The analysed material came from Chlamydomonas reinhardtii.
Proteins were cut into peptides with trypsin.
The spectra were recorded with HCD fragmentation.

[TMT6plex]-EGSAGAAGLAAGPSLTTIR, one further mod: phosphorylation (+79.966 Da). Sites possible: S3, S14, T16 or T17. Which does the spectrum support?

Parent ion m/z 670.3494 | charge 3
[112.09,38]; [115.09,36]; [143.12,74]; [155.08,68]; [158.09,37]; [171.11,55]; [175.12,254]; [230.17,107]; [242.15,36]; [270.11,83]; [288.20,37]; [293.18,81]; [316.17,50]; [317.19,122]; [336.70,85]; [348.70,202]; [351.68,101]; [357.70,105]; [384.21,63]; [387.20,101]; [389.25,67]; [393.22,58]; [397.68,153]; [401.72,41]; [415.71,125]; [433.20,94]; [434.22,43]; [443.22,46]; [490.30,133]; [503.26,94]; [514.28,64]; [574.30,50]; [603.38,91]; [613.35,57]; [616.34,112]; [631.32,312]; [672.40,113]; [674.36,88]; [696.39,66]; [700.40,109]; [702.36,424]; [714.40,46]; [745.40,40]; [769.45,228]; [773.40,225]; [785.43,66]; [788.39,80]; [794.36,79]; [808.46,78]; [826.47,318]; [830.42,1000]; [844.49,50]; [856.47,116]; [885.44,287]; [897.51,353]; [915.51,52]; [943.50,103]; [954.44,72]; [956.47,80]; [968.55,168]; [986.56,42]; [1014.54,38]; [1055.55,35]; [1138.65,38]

Checked against y4 at 490.30 and y5 at 603.38: S14 fits, no fit for T16. Judged by y3 at 389.25, y4 at 490.30 and y5 at 603.38, the fit is to S14 and not to T17. Putting the modification on S14 matches b5 at 631.32, b6 at 702.36 and b8 at 830.42; putting it on S3 does not. Result: site S14, [TMT6plex]-EGSAGAAGLAAGPS[Phospho]LTTIR.

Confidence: 99%
Explained peaks: 175.12 (y1) | 288.20 (y2) | 389.25 (y3) | 490.30 (y4) | 603.38 (y5) | 434.22 (y7^2+) | 503.26 (b3) | 574.30 (b4) | 631.32 (b5) | 702.36 (b6) | 773.40 (b7) | 830.42 (b8) | 943.50 (b9) | 1014.54 (b10) | 158.09 (y1-NH3) | 672.40 (y6-H3PO4) | 336.70 (y6-H3PO4^2+) | 769.45 (y7-H3PO4) | 826.47 (y8-H3PO4) | 897.51 (y9-H3PO4) | 968.55 (y10-H3PO4) | 1138.65 (y12-H3PO4) | 674.36 (a6) | 745.40 (a7) | 915.51 (a9) | 143.12 (int(GL-CO)) | 155.08 (int(GP)) | 171.11 (int(GL)) | 242.15 (int(AGL)) | 112.09 (R-NH3 immonium) | 230.17 (whole tag)